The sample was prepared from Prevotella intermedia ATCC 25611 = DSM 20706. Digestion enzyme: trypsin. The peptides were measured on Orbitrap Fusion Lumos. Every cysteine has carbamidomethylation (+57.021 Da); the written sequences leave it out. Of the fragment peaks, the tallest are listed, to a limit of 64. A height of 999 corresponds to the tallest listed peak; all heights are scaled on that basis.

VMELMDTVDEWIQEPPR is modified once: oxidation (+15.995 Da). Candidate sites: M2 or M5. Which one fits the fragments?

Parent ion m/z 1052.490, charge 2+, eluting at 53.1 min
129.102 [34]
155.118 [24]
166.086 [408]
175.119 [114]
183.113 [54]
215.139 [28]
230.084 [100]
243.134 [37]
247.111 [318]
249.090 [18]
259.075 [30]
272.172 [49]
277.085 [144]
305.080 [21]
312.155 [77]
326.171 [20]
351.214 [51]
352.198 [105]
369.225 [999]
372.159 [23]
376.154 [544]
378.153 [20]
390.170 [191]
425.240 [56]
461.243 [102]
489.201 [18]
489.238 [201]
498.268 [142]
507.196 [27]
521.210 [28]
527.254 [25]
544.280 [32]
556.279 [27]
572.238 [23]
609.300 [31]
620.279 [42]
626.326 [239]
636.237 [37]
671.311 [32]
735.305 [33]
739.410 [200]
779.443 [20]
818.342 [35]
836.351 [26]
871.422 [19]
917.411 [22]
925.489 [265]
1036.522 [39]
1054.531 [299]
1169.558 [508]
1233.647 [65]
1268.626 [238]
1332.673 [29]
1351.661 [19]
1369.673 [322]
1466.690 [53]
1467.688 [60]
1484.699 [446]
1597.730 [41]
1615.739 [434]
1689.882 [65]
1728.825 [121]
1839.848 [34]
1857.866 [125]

Localization to M2 is in line with b2 at 247.111, b3 at 376.154 and y13 at 1615.739; localization to M5 is not. It is on M2, making the peptide VM[+15.9949]ELMDTVDEWIQEPPR.

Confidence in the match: 0.99
Interpreted peaks:
ion	m/z
y1	175.12
y2	272.17
y3	369.23
y4	498.27
y5	626.33
y6	739.41
y7	925.49
y8	1054.53
y9	1169.56
y10	1268.63
y11	1369.67
y12	1484.70
y13	1615.74
y14	1728.83
y15	1857.87
b2	247.11
b3	376.15
b4	489.24
b5	620.28
b6	735.31
b7	836.35
y3-18	351.21
y3-17	352.20
y5-17	609.30
y8-18	1036.52
y11-18	1351.66
y12-18	1466.69
y13-18	1597.73
y15-18	1839.85
b2-64	183.11
b3-64	312.16
b4-64	425.24
b5-64	556.28
b6-64	671.31
b7-18	818.34
b8-64	871.42
b8-18	917.41
a4	461.24
int EL-28	215.14
int EL	243.13
int M[+15.9949]E-28	249.09
int M[+15.9949]E-18	259.08
int M[+15.9949]E	277.09
int M[+15.9949]EL-18	372.16
int M[+15.9949]EL	390.17
int ELMD	489.20
int M[+15.9949]ELM	521.21
y12-18+i	1467.69